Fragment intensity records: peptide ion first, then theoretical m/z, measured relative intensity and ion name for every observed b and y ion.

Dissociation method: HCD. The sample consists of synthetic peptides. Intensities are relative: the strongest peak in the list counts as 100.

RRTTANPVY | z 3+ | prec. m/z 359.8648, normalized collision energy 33
157.108 1 b2^2
182.081 6 y1
207.632 1 b3^2
258.156 1 b4^2
293.675 5 b5^2
350.696 100 b6^2
399.222 11 b7^2
448.757 1 b8^2
515.305 1 b4
586.342 1 b5
700.385 3 b6
797.438 1 b7

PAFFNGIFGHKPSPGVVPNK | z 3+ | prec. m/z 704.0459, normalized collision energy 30
147.113 23 y1
169.097 69 b2
261.156 11 y2
316.166 30 b3
355.713 5 y7^2
358.208 100 y3
447.756 5 y9^2
457.277 12 y4
463.234 10 b4
511.803 9 y10^2
608.817 24 b11^2
682.378 18 y13^2
710.420 21 y7
747.382 6 b7
767.430 12 y15^2
797.452 11 y8
824.452 23 y16^2
827.430 14 b16^2
876.965 27 b17^2
894.504 56 y9
897.986 34 y17^2
971.520 44 y18^2
1007.039 26 y19^2
1088.531 7 b10
1216.626 5 b11

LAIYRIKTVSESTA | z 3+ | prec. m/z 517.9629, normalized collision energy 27
185.128 71 b2
191.103 60 y2
298.213 15 b3
468.256 19 y9^2
573.356 7 b10^2
617.377 17 b5
637.877 34 b11^2
681.393 50 b12^2
684.380 73 y12^2
719.899 27 y13^2
730.461 21 b6
731.917 26 b13^2
858.556 11 b7
935.504 100 y9

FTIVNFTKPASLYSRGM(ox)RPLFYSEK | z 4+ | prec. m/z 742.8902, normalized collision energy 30
147.113 29 y1
249.123 82 b2
362.207 23 b3
461.276 10 b4
575.319 8 b5
673.344 55 y17^3
696.035 3 b18^3
700.361 4 y11^2
716.042 23 y18^3
722.387 10 b6
728.386 16 b19^3
749.725 24 y19^3
798.747 44 y20^3
825.409 6 y13^2
836.762 100 y21^3
869.784 79 y22^3
883.456 8 y7
898.468 5 b23^3
907.479 61 y23^3
925.467 5 y15^2
941.162 11 y24^3
941.483 43 b24^3
965.498 18 b17^2
1009.512 100 y17^2
1043.549 4 b18^2
1073.559 12 y18^2
1092.075 5 b19^2
1124.083 16 y19^2
1197.617 7 y20^2
1254.639 6 y21^2

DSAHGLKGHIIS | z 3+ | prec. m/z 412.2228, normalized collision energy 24
106.050 10 y1
110.071 1 H immonium
203.066 3 b2
219.134 9 y2
332.218 1 y3
383.696 1 b8^2
411.162 3 b4
452.225 36 b9^2
468.184 1 b5
481.283 5 y9^2
508.767 100 b10^2
516.801 12 y10^2
526.298 1 y5
560.317 7 y11^2
565.309 15 b11^2
581.268 1 b6
654.393 1 y6
824.499 1 y8
903.443 1 b9

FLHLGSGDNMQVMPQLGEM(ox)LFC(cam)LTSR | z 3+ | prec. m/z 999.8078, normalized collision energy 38
175.119 37 y1
262.151 16 y2
363.199 37 y3
398.219 100 b3
471.227 16 b9^2
476.283 30 y4
511.303 35 b4
536.748 9 b10^2
568.324 12 b5
636.313 45 y5
655.356 16 b6
783.382 45 y6
784.384 27 y13^2
827.405 24 b8
828.387 16 b15^2
896.466 43 y7
913.440 17 b17^2
941.448 85 b9
1043.501 11 y8
1072.488 33 b10
1200.547 48 b11
1229.565 21 y10
1299.615 27 b12
1342.649 15 y11
1430.656 15 b13
1567.761 17 y13

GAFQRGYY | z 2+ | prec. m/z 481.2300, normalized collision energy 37
129.066 28 b2
182.081 74 y1
276.134 23 b3
309.161 2 b6^2
345.145 6 y2
402.166 1 y3
404.193 1 b4
417.201 2 y6^2
558.267 46 y4
560.294 17 b5
617.315 25 b6
686.326 100 y5
780.379 12 b7
833.394 90 y6

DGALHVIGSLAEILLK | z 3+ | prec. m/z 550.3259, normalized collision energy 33
147.113 43 y1
173.056 16 b2
187.144 27 y3^2
260.197 28 y2
373.281 22 y3
486.365 22 y4
494.236 31 b5
593.304 42 b6
615.408 47 y5
686.445 100 y6
706.388 27 b7
738.961 8 y14^2
763.410 16 b8
767.472 11 y15^2
799.529 13 y7
850.442 34 b9
943.582 24 y9
1163.605 11 b12

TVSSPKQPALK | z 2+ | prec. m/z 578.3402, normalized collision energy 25
147.113 24 y1
201.123 48 b2
260.197 13 y2
288.155 9 b3
375.187 3 b4
391.250 12 y7^2
413.227 4 b8^2
428.287 18 y4
434.766 18 y8^2
448.745 4 b9^2
478.282 100 y9^2
527.816 10 y10^2
728.394 14 b7
781.493 46 y7
868.525 15 y8
896.484 23 b9
955.557 99 y9
1009.568 28 b10

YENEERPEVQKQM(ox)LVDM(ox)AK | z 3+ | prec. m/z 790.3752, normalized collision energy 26
147.113 14 y1
293.113 77 b2
365.185 69 y3
407.156 43 b3
480.212 39 y4
548.280 40 y9^2
579.281 36 y5
661.844 36 y11^2
692.365 59 y6
701.833 38 b11^2
765.863 81 b12^2
821.342 29 b6
839.380 48 b13^2
839.400 48 y7
917.464 44 y15^2
967.459 51 y8
981.985 28 y16^2
1002.970 52 b16^2
1039.006 100 y17^2
1095.554 38 y9
1103.528 35 y18^2
1146.506 52 b9
1274.565 84 b10
1402.660 45 b11

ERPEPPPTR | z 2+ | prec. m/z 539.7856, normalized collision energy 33
175.119 57 y1
284.166 13 y5^2
286.151 46 b2
397.214 15 y7^2
475.264 80 y8^2
512.246 76 b4
567.325 100 y5
609.299 19 b5
793.420 97 y7
904.452 13 b8

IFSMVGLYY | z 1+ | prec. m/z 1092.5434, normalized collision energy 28
182.081 2 y1
261.160 21 b2
345.145 53 y2
348.192 76 b3
479.232 38 b4
515.250 10 y4
578.301 33 b5
614.318 23 y5
635.322 100 b6
745.359 6 y6
748.406 51 b7
832.391 3 y7
911.470 17 b8

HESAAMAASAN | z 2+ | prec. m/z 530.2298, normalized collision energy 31
133.061 100 y1
204.098 40 y2
267.109 9 b2
291.130 17 y3
314.131 8 b6^2
349.650 64 b7^2
354.141 3 b3
362.167 6 y4
385.169 24 b8^2
425.178 6 b4
428.685 12 b9^2
433.204 4 y5
496.215 30 b5
627.255 78 b6
698.293 71 b7
769.330 43 b8
856.362 28 b9
927.399 16 b10